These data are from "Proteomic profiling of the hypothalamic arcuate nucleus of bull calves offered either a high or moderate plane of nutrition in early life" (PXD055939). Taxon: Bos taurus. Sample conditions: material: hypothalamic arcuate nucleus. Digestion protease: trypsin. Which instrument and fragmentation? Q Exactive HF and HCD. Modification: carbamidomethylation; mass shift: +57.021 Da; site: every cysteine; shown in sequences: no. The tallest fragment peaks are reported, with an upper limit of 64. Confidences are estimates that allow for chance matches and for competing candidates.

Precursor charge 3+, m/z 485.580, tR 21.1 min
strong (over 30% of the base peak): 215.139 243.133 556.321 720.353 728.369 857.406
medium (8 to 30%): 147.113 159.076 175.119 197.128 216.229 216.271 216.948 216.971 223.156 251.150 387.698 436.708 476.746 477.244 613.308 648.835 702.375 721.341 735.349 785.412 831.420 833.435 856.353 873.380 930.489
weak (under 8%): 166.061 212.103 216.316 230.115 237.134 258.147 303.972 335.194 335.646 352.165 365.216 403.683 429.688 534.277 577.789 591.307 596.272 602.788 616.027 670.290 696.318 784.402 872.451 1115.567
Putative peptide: SAAASHVEGPGGVSTK
Probability: 99%
Molecular formula: C60H99N19O23
Monoisotopic mass: 1453.7161 Da
Backbone bonds with an ion: 9 of 15
Order not fixed by the main ion series: S1-A2, G9-V13, S14-T15
Assignments: y1 at 147.113; b2 at 159.076; b3-18 at 212.103; b3 at 230.115; y3 at 335.194; y11^2 at 534.277; y12^2 at 577.789; y13^2 at 613.308; y14^2 at 648.835; y8 at 702.375; b8-18 at 735.349; y9 at 831.420; y10 at 930.489